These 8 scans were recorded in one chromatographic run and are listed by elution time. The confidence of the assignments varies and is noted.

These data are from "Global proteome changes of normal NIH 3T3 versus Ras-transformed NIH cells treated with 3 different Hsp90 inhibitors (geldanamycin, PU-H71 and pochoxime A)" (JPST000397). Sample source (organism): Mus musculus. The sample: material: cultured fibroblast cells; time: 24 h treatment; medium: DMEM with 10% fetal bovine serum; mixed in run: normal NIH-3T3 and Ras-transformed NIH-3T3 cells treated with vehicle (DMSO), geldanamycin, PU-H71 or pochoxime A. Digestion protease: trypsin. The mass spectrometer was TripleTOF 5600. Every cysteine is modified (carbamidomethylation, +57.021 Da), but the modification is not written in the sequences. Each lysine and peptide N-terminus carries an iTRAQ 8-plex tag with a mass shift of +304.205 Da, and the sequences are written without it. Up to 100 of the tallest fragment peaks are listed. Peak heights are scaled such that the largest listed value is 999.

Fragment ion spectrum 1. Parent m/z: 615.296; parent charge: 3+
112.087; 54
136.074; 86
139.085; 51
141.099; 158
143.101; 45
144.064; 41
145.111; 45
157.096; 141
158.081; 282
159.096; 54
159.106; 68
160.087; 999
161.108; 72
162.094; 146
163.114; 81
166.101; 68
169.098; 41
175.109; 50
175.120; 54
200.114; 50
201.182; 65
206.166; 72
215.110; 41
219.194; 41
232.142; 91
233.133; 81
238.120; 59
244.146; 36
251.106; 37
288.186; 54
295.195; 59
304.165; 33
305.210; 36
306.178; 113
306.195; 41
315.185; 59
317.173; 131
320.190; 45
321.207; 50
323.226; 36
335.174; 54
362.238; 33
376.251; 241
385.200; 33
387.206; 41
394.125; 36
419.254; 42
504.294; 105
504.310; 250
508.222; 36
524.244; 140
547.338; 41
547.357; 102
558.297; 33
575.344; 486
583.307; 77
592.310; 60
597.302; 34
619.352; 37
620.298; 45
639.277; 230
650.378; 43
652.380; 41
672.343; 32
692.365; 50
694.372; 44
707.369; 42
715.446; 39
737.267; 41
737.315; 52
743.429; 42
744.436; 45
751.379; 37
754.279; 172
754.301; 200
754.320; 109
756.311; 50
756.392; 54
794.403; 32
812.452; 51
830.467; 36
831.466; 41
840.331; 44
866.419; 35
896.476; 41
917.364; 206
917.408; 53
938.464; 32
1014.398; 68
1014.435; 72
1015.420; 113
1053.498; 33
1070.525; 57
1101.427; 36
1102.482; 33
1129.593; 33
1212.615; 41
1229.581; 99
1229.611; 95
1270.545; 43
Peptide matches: no confident match

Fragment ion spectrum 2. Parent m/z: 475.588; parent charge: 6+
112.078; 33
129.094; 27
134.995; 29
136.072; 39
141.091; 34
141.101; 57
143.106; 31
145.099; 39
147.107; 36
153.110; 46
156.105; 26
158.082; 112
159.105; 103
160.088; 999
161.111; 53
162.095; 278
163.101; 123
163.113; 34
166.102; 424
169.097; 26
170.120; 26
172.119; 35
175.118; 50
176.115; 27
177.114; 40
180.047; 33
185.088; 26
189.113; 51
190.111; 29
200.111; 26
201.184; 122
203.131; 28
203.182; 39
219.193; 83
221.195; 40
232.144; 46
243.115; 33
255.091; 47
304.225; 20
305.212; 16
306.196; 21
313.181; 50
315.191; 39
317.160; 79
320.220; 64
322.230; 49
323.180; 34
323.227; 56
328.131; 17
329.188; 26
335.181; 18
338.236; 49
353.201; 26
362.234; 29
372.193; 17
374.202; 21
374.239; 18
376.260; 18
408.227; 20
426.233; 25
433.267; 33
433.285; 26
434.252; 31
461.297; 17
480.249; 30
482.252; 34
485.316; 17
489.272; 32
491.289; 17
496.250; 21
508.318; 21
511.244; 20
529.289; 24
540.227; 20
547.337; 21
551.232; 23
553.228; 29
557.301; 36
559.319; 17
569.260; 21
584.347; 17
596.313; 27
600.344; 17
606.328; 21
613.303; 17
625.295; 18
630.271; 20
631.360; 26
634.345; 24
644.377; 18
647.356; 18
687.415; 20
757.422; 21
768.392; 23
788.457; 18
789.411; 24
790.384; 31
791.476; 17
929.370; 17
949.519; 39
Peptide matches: no confident match

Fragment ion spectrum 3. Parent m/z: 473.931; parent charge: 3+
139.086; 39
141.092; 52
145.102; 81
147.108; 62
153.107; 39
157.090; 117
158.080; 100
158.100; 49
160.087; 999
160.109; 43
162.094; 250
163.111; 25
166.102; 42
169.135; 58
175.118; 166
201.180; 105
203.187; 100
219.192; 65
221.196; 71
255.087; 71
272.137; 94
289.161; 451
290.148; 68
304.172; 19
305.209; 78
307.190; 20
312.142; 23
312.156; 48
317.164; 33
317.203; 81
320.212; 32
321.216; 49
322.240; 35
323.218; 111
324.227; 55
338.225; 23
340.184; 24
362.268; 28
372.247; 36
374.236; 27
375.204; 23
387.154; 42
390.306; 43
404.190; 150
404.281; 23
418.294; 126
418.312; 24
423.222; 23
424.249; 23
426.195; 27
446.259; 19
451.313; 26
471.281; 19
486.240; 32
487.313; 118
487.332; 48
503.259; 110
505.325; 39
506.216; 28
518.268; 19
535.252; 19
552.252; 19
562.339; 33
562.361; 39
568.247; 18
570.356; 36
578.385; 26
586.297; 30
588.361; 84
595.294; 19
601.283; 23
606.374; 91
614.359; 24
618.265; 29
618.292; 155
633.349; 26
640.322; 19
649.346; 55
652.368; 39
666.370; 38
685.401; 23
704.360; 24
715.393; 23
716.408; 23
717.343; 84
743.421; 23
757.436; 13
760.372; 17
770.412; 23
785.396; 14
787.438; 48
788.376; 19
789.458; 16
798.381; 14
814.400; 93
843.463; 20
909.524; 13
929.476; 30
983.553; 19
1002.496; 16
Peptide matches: unknown

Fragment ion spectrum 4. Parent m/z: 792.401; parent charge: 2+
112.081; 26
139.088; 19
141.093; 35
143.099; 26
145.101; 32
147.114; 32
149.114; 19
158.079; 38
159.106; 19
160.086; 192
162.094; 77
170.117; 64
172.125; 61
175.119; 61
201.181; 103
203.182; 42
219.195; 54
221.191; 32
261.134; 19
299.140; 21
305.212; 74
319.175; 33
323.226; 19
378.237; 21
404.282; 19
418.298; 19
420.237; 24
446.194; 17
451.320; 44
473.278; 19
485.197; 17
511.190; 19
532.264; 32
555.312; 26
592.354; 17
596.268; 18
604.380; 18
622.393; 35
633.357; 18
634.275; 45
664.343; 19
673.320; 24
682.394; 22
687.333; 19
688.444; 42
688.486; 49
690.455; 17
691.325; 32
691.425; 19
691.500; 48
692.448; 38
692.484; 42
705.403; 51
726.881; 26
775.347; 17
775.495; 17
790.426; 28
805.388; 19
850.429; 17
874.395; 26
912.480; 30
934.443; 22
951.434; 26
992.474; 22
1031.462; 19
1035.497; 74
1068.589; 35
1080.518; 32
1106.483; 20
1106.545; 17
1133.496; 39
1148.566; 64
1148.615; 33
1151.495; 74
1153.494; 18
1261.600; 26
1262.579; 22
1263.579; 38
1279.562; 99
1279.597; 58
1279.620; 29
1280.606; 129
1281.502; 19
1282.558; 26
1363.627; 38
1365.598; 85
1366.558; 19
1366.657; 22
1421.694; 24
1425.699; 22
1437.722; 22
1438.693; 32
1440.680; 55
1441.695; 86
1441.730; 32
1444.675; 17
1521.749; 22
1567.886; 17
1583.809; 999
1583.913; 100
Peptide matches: no peptide assigned

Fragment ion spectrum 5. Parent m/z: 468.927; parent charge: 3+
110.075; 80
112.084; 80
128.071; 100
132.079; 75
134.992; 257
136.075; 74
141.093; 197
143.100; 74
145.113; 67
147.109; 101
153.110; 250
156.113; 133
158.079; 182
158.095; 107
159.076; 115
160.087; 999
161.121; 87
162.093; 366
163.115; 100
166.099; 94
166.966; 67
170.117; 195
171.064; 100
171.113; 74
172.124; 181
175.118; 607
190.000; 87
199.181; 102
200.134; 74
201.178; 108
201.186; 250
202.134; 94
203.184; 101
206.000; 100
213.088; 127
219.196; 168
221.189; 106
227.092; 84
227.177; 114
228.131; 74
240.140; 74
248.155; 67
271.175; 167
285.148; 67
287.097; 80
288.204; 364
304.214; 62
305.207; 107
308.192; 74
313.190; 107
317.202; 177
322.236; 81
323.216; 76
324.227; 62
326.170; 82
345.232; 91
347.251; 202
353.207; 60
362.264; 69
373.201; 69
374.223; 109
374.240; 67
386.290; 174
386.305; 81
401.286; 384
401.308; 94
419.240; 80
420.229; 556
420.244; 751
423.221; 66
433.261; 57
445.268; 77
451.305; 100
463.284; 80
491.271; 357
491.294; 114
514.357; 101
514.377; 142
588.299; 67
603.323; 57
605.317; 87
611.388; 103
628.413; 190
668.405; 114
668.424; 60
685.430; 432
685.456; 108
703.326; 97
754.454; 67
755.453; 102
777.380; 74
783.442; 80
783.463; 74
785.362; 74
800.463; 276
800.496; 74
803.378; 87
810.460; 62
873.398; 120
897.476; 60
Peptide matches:
  DANLGVENLR - 0.25
Peak labels:
| m/z | ion |
|---|---|
| 175.118 | y1 |
| 288.204 | y2 |
| 800.463 | y7 |
| 420.244 | b1 |
| 491.271 | b2 |
| 605.317 | b3 |
| 158.095 | y1-NH3 |
| 271.175 | y2-NH3 |
| 783.442 | y7-NH3 |
| 897.476 | y8-NH3 |
| 588.299 | b3-NH3 |
| 463.284 | a2 |

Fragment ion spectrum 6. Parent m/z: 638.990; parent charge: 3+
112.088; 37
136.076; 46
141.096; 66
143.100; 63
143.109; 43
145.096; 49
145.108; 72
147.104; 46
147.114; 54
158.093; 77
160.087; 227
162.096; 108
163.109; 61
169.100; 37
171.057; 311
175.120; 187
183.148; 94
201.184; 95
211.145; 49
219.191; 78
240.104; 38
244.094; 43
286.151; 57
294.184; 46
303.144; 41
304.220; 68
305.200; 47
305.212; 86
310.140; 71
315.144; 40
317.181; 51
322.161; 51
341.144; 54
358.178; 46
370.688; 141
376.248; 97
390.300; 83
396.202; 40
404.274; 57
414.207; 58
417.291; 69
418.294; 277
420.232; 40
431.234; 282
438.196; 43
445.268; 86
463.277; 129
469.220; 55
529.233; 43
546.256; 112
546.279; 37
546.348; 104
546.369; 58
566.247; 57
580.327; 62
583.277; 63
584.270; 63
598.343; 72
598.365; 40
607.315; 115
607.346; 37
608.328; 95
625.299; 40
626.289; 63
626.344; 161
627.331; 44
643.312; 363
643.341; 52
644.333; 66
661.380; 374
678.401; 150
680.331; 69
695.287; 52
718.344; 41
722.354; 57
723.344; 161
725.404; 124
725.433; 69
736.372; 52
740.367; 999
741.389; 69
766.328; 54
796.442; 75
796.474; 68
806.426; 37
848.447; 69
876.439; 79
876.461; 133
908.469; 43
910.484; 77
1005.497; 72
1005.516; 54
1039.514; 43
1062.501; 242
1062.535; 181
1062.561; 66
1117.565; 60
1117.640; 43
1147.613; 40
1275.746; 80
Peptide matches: no confident match

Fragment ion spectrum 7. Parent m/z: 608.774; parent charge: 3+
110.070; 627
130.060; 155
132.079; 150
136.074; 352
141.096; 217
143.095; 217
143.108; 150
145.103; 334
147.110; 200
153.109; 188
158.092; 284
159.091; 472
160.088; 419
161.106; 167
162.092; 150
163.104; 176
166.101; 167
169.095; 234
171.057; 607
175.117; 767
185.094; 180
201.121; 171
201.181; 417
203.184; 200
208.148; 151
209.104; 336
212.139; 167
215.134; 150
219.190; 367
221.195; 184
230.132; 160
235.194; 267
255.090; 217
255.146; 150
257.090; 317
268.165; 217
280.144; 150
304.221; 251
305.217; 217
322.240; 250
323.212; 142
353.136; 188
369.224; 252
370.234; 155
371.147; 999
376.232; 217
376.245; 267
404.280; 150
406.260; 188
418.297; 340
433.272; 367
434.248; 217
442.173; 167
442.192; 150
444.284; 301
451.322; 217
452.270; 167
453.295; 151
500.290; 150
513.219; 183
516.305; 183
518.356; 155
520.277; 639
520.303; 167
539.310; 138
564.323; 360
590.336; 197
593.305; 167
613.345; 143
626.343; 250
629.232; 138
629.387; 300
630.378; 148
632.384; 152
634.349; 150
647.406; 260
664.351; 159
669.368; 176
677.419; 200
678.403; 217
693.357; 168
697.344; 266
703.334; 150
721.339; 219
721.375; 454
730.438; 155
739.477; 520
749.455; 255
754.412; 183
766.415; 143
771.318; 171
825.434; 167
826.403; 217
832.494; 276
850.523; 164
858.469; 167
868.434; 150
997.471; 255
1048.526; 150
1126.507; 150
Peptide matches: unknown

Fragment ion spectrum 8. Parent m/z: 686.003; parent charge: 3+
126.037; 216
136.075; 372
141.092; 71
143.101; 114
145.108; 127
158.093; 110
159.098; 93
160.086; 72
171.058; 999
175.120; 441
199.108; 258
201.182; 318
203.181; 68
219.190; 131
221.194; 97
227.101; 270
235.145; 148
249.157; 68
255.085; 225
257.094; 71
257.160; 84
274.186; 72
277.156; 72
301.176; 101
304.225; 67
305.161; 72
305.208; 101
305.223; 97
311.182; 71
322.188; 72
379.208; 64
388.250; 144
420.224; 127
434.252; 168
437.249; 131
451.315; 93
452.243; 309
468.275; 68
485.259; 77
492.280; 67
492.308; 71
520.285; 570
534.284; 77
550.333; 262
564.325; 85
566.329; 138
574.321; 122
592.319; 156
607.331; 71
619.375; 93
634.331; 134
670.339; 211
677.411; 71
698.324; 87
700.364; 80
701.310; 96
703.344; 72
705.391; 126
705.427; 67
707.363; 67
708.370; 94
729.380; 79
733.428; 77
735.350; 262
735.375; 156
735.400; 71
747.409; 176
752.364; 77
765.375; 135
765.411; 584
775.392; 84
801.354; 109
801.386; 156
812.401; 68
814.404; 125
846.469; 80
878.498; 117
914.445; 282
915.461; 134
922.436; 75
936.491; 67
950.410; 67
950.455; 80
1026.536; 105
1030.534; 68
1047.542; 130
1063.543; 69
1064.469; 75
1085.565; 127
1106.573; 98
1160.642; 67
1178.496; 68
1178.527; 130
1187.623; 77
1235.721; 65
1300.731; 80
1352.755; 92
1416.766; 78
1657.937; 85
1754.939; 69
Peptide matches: none found